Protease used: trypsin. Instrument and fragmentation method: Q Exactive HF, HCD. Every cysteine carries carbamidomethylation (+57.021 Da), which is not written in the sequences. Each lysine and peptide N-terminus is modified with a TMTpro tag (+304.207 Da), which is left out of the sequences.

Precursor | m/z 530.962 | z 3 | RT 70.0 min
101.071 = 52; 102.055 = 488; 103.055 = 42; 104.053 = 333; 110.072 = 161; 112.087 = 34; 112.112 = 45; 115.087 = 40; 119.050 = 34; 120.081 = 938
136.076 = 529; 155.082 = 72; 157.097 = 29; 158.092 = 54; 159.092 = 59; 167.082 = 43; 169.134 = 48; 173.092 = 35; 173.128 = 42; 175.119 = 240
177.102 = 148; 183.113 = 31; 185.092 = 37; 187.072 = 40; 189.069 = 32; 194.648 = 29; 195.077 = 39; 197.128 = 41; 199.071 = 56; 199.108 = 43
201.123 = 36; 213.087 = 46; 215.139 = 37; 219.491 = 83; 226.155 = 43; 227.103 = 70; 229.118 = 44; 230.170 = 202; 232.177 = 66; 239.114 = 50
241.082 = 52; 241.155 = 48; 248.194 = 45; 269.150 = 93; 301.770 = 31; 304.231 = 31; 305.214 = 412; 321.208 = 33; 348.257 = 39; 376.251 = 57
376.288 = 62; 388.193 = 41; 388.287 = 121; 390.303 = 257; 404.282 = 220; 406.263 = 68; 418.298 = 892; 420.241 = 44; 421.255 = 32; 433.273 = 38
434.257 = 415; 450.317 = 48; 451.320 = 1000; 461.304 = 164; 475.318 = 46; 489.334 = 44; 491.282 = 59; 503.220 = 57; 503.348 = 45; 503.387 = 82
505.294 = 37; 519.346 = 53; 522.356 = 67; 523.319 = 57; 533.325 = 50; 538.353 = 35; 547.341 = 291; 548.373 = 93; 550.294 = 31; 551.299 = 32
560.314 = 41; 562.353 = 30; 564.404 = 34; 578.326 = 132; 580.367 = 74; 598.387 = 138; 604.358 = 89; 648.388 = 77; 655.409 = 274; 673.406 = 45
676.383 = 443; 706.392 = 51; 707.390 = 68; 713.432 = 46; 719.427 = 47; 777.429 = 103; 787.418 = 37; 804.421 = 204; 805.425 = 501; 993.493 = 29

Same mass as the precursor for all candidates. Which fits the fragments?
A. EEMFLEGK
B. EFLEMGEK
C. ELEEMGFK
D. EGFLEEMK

C: ELEEMGFK. Matched fragment ions of the b and y series: 2 for A, 3 for B, 8 for C and 3 for D.

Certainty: high, 99%
Peak identities: immonium E = 102.055, immonium M = 104.053, immonium F = 120.081, intact tag = 305.214, a1 = 406.263, b1 = 434.257, y1 = 451.320, internal LEEM = 503.220, a2 = 519.346, b2 = 547.341, y2 = 598.387, a3 = 648.388, y3 = 655.409, b3 = 676.383, a4 = 777.429, b4-H2O = 787.418, b4 = 805.425, b6 = 993.493